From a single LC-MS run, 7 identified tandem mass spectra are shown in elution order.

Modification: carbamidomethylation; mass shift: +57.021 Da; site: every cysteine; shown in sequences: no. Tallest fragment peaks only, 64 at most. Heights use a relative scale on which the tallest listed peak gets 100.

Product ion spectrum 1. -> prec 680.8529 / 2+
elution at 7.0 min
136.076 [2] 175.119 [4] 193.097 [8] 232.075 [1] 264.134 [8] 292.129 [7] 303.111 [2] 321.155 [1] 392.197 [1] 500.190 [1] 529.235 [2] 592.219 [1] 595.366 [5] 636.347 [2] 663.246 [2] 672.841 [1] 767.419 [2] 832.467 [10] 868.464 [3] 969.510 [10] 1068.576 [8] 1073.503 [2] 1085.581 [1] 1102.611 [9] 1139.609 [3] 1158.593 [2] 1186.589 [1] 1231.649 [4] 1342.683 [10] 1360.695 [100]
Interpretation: EENRPVGGFSLR (almost certain, 99%)
Neutral mass: 1359.691 Da; Order taken from the database: N3-R4, P5-V6, G7-S10
Matched peaks:
136.076 [2][none] 175.119 [4][y1] 193.097 [8][none] 232.075 [1][none] 264.134 [8][none] 292.129 [7][none] 303.111 [2][none] 321.155 [1][none] 392.197 [1][none] 500.190 [1][none] 529.235 [2][b4] 592.219 [1][none] 595.366 [5][none] 636.347 [2][y6] 663.246 [2][none] 672.841 [1][none] 767.419 [2][none] 832.467 [10][y8] 868.464 [3][none] 969.510 [10][none] 1068.576 [8][none] 1073.503 [2][b10] 1085.581 [1][y10-NH3] 1102.611 [9][y10] 1139.609 [3][none] 1158.593 [2][a11] 1186.589 [1][b11] 1231.649 [4][y11] 1342.683 [10][none] 1360.695 [100][prec]

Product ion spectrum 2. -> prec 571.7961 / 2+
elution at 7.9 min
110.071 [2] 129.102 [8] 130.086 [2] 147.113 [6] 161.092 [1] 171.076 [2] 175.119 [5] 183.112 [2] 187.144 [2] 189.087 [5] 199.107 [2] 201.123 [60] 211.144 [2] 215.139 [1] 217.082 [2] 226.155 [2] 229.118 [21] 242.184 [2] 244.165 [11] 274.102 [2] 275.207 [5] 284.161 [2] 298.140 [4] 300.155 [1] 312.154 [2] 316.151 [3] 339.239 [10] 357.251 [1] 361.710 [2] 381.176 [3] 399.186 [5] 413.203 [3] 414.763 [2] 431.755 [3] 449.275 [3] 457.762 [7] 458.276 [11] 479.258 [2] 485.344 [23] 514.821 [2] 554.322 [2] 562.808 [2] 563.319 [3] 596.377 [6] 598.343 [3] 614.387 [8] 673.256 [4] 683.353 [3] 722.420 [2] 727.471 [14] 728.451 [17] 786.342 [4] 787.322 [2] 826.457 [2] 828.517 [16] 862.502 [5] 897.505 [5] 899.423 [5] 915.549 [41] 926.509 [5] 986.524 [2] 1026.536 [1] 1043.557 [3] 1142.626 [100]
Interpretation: SEGFHDILPK (highly likely, 90%)
Neutral mass: 1141.578 Da; Order taken from the database: S1-E2, H5-D6
Matched peaks:
110.071 [2][imm. H] 129.102 [8][y1-H2O] 130.086 [2][y1-NH3] 147.113 [6][y1] 161.092 [1][none] 171.076 [2][none] 175.119 [5][none] 183.112 [2][none] 187.144 [2][none] 189.087 [5][a2] 199.107 [2][none] 201.123 [60][none] 211.144 [2][none] 215.139 [1][none] 217.082 [2][b2] 226.155 [2][y2-H2O] 229.118 [21][none] 242.184 [2][none] 244.165 [11][y2] 274.102 [2][b3] 275.207 [5][none] 284.161 [2][none] 298.140 [4][none] 300.155 [1][none] 312.154 [2][none] 316.151 [3][none] 339.239 [10][y3-H2O] 357.251 [1][y3] 361.710 [2][y6++] 381.176 [3][none] 399.186 [5][none] 413.203 [3][none] 414.763 [2][none] 431.755 [3][none] 449.275 [3][none] 457.762 [7][none] 458.276 [11][none] 479.258 [2][none] 485.344 [23][none] 514.821 [2][none] 554.322 [2][none] 562.808 [2][none] 563.319 [3][none] 596.377 [6][none] 598.343 [3][none] 614.387 [8][none] 673.256 [4][b6] 683.353 [3][none] 722.420 [2][y6] 727.471 [14][none] 728.451 [17][none] 786.342 [4][b7] 787.322 [2][none] 826.457 [2][none] 828.517 [16][none] 862.502 [5][none] 897.505 [5][none] 899.423 [5][b8] 915.549 [41][none] 926.509 [5][y8] 986.524 [2][none] 1026.536 [1][none] 1043.557 [3][none] 1142.626 [100][none]

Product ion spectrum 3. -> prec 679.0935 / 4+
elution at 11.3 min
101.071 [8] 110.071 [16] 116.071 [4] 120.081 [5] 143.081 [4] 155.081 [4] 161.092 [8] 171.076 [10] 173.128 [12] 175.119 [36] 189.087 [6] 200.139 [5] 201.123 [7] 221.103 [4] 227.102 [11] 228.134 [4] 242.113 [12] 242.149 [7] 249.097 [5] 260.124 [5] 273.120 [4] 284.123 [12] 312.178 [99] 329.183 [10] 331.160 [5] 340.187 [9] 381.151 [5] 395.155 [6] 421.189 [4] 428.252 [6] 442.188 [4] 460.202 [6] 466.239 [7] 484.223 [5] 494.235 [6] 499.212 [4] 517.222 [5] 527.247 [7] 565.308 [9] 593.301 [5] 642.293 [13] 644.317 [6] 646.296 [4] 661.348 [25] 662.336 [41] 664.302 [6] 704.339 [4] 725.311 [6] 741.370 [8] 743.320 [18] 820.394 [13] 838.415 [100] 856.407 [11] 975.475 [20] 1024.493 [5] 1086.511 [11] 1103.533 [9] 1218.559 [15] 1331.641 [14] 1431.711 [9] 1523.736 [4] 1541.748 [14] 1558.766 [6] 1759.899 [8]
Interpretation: TSAAEGPELVSLQVLDQHPVGTGDHR (almost certain, 99%)
Neutral mass: 2712.345 Da; Order taken from the database: T1-S2, P7-E8, V10-L12, Q13-V14, G21-T22, G23-D24
Matched peaks:
101.071 [8][imm. Q] 110.071 [16][imm. H] 116.071 [4][none] 120.081 [5][none] 143.081 [4][int(AA)] 155.081 [4][int(GP)] 161.092 [8][a2] 171.076 [10][b2-H2O] 173.128 [12][int(SL-CO)] 175.119 [36][y1] 189.087 [6][b2] 200.139 [5][int(QV-CO)] 201.123 [7][int(SL)] 221.103 [4][none] 227.102 [11][int(PE)] 228.134 [4][int(QV)] 242.113 [12][b3-H2O] 242.149 [7][int(LQ)] 249.097 [5][none] 260.124 [5][b3] 273.120 [4][none] 284.123 [12][int(EGP)] 312.178 [99][y2] 329.183 [10][int(SLQ)] 331.160 [5][b4] 340.187 [9][int(PEL)] 381.151 [5][int(DQH)] 395.155 [6][none] 421.189 [4][none] 428.252 [6][int(VSLQ)] 442.188 [4][b5-H2O] 460.202 [6][b5] 466.239 [7][none] 484.223 [5][y4] 494.235 [6][int(LDQH)] 499.212 [4][b6-H2O] 517.222 [5][b6] 527.247 [7][int(PVGTGD)] 565.308 [9][none] 593.301 [5][none] 642.293 [13][y6] 644.317 [6][none] 646.296 [4][none] 661.348 [25][none] 662.336 [41][none] 664.302 [6][none] 704.339 [4][none] 725.311 [6][b8-H2O] 741.370 [8][y7] 743.320 [18][b8] 820.394 [13][none] 838.415 [100][y8] 856.407 [11][b9] 975.475 [20][y9] 1024.493 [5][b11-H2O] 1086.511 [11][y10-NH3] 1103.533 [9][y10] 1218.559 [15][y11] 1331.641 [14][y12] 1431.711 [9][none] 1523.736 [4][none] 1541.748 [14][y14-NH3] 1558.766 [6][y14] 1759.899 [8][none]

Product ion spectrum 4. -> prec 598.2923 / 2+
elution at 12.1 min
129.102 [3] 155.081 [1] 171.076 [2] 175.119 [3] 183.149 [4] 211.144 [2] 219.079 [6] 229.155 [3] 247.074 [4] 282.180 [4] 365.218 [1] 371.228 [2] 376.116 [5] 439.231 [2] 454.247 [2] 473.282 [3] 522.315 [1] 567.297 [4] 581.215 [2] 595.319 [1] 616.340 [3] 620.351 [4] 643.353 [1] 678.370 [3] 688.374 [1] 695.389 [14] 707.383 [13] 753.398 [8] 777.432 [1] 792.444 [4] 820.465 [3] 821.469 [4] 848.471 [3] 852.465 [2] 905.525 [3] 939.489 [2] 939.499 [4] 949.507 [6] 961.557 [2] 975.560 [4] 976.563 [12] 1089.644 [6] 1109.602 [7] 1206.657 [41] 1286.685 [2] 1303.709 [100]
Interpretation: DMELSFAVQR (highly likely, 90%)
Neutral mass: 1194.570 Da; Order taken from the database: D1-M2, A7-Q9
Matched peaks:
129.102 [3][none] 155.081 [1][none] 171.076 [2][none] 175.119 [3][y1] 183.149 [4][none] 211.144 [2][none] 219.079 [6][a2] 229.155 [3][none] 247.074 [4][b2] 282.180 [4][none] 365.218 [1][none] 371.228 [2][none] 376.116 [5][b3] 439.231 [2][none] 454.247 [2][none] 473.282 [3][y4] 522.315 [1][none] 567.297 [4][none] 581.215 [2][none] 595.319 [1][none] 616.340 [3][none] 620.351 [4][y5] 643.353 [1][none] 678.370 [3][none] 688.374 [1][none] 695.389 [14][none] 707.383 [13][y6] 753.398 [8][none] 777.432 [1][none] 792.444 [4][none] 820.465 [3][y7] 821.469 [4][none] 848.471 [3][none] 852.465 [2][none] 905.525 [3][none] 939.489 [2][none] 939.499 [4][none] 949.507 [6][y8] 961.557 [2][none] 975.560 [4][none] 976.563 [12][none] 1089.644 [6][none] 1109.602 [7][none] 1206.657 [41][none] 1286.685 [2][none] 1303.709 [100][none]

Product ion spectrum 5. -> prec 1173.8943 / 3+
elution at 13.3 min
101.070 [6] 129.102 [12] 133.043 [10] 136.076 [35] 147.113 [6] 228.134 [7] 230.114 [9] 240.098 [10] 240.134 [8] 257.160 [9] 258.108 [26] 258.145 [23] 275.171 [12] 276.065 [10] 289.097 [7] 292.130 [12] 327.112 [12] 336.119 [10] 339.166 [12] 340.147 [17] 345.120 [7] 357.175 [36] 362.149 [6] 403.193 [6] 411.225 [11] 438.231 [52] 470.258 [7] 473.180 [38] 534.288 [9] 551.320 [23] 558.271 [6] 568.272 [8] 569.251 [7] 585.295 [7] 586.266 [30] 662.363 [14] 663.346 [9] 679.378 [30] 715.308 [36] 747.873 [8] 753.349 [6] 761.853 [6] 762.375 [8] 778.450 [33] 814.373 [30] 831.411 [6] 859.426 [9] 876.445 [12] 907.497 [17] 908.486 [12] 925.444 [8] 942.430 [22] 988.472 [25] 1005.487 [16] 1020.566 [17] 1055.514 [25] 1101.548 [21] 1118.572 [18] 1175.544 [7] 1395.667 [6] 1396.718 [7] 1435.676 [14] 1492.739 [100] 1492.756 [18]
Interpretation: QEVVEKYEIYGDSVDCLPSCQLEVQLYQK (almost certain, 99%)
Neutral mass: 3518.661 Da; Order taken from the database: Q1-E2, V4-E5, K6-Y7, Y10-L17, S19-Q21
Matched peaks:
101.070 [6][a1] 129.102 [12][y1-H2O] 133.043 [10][imm. C(cam)] 136.076 [35][imm. Y] 147.113 [6][y1] 228.134 [7][int(VQ)] 230.114 [9][a2] 240.098 [10][b2-H2O] 240.134 [8][none] 257.160 [9][y2-H2O] 258.108 [26][b2] 258.145 [23][y2-NH3] 275.171 [12][y2] 276.065 [10][int(DC)] 289.097 [7][int(CQ)] 292.130 [12][int(YQ)] 327.112 [12][int(PSC-H2O)] 336.119 [10][int(YGD)] 339.166 [12][b3-H2O] 340.147 [17][b3-NH3] 345.120 [7][int(PSC)] 357.175 [36][b3] 362.149 [6][none] 403.193 [6][none] 411.225 [11][none] 438.231 [52][y3] 470.258 [7][int(QLEV)] 473.180 [38][int(PSCQ)] 534.288 [9][y4-NH3] 551.320 [23][y4] 558.271 [6][none] 568.272 [8][b5-NH3] 569.251 [7][none] 585.295 [7][b5] 586.266 [30][int(PSCQL)] 662.363 [14][y5-NH3] 663.346 [9][none] 679.378 [30][y5] 715.308 [36][int(PSCQLE)] 747.873 [8][none] 753.349 [6][none] 761.853 [6][b13-H2O++] 762.375 [8][none] 778.450 [33][y6] 814.373 [30][none] 831.411 [6][none] 859.426 [9][b7-NH3] 876.445 [12][b7] 907.497 [17][y7] 908.486 [12][none] 925.444 [8][none] 942.430 [22][none] 988.472 [25][b8-NH3] 1005.487 [16][b8] 1020.566 [17][y8] 1055.514 [25][none] 1101.548 [21][b9-NH3] 1118.572 [18][b9] 1175.544 [7][none] 1395.667 [6][y11] 1396.718 [7][none] 1435.676 [14][b12-H2O] 1492.739 [100][y12] 1492.756 [18][none]

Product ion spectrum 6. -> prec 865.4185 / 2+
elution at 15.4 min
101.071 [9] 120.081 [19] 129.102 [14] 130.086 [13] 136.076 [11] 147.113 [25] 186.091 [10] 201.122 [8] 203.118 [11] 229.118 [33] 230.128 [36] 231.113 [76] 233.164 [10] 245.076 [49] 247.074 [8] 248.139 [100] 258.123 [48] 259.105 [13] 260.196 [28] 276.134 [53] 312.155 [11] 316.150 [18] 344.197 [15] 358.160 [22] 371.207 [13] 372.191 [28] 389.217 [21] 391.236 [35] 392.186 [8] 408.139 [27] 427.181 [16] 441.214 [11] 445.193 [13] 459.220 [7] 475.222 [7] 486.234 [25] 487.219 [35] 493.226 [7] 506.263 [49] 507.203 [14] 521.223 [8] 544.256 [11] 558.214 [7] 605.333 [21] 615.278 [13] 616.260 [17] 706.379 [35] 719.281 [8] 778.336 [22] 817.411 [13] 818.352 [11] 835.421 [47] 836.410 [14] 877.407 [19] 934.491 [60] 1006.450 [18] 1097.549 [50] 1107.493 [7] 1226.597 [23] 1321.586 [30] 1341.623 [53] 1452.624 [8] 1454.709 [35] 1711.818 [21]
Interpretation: QFIDEYVETVDMLK (almost certain, 99%)
Neutral mass: 1728.822 Da; Order taken from the database: Q1-F2
Matched peaks:
101.071 [9][a1] 120.081 [19][imm. F] 129.102 [14][y1-H2O] 130.086 [13][y1-NH3] 136.076 [11][imm. Y] 147.113 [25][y1] 186.091 [10][none] 201.122 [8][int(TV)] 203.118 [11][none] 229.118 [33][int(ID)] 230.128 [36][none] 231.113 [76][none] 233.164 [10][none] 245.076 [49][int(DE)] 247.074 [8][int(DM)] 248.139 [100][a2] 258.123 [48][b2-H2O] 259.105 [13][b2-NH3] 260.196 [28][y2] 276.134 [53][b2] 312.155 [11][none] 316.150 [18][int(TVD)] 344.197 [15][none] 358.160 [22][int(IDE)] 371.207 [13][b3-H2O] 372.191 [28][b3-NH3] 389.217 [21][b3] 391.236 [35][y3] 392.186 [8][none] 408.139 [27][int(DEY)] 427.181 [16][none] 441.214 [11][none] 445.193 [13][int(ETVD)] 459.220 [7][none] 475.222 [7][none] 486.234 [25][b4-H2O] 487.219 [35][b4-NH3] 493.226 [7][int(YVET)] 506.263 [49][y4] 507.203 [14][none] 521.223 [8][int(IDEY)] 544.256 [11][none] 558.214 [7][none] 605.333 [21][y5] 615.278 [13][b5-H2O] 616.260 [17][b5-NH3] 706.379 [35][y6] 719.281 [8][none] 778.336 [22][b6-H2O] 817.411 [13][y7-H2O] 818.352 [11][none] 835.421 [47][y7] 836.410 [14][none] 877.407 [19][b7-H2O] 934.491 [60][y8] 1006.450 [18][b8-H2O] 1097.549 [50][y9] 1107.493 [7][b9-H2O] 1226.597 [23][y10] 1321.586 [30][b11-H2O] 1341.623 [53][y11] 1452.624 [8][b12-H2O] 1454.709 [35][y12] 1711.818 [21][none]

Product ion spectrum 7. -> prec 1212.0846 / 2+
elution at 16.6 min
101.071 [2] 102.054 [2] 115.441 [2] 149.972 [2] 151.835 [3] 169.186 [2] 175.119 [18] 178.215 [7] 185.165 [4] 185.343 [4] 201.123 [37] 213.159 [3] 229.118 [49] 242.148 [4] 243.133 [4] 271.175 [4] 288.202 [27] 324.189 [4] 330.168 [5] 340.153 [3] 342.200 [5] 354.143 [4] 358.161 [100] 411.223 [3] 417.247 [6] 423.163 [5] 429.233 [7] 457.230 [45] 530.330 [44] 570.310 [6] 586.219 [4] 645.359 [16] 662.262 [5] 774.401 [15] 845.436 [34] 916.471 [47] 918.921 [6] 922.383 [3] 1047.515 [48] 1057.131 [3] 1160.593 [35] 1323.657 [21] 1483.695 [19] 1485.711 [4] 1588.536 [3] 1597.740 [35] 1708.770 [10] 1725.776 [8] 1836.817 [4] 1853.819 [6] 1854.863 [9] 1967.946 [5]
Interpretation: DLEVIQQNCYLMAAEDLELR (almost certain, 99%)
Neutral mass: 2422.155 Da; Order taken from the database: D1-L2
Matched peaks:
101.071 [2][imm. Q] 102.054 [2][imm. E] 115.441 [2][none] 149.972 [2][none] 151.835 [3][none] 169.186 [2][none] 175.119 [18][y1] 178.215 [7][none] 185.165 [4][int(VI-CO)] 185.343 [4][none] 201.123 [37][a2] 213.159 [3][int(VI)] 229.118 [49][b2] 242.148 [4][int(IQ)] 243.133 [4][int(LE)] 271.175 [4][y2-NH3] 288.202 [27][y2] 324.189 [4][int(LEV-H2O)] 330.168 [5][a3] 340.153 [3][b3-H2O] 342.200 [5][int(LEV)] 354.143 [4][none] 358.161 [100][b3] 411.223 [3][none] 417.247 [6][y3] 423.163 [5][none] 429.233 [7][a4] 457.230 [45][b4] 530.330 [44][y4] 570.310 [6][b5] 586.219 [4][none] 645.359 [16][y5] 662.262 [5][none] 774.401 [15][y6] 845.436 [34][y7] 916.471 [47][y8] 918.921 [6][y15-NH3++] 922.383 [3][none] 1047.515 [48][y9] 1057.131 [3][none] 1160.593 [35][y10] 1323.657 [21][y11] 1483.695 [19][y12] 1485.711 [4][none] 1588.536 [3][none] 1597.740 [35][y13] 1708.770 [10][y14-NH3] 1725.776 [8][y14] 1836.817 [4][y15-NH3] 1853.819 [6][none] 1854.863 [9][none] 1967.946 [5][none]

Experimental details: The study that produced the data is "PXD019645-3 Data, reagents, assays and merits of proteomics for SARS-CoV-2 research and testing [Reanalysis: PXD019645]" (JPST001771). Experimental condition: material: cells. Protease for the digest: trypsin. Note that the instrument was Orbitrap Fusion Lumos.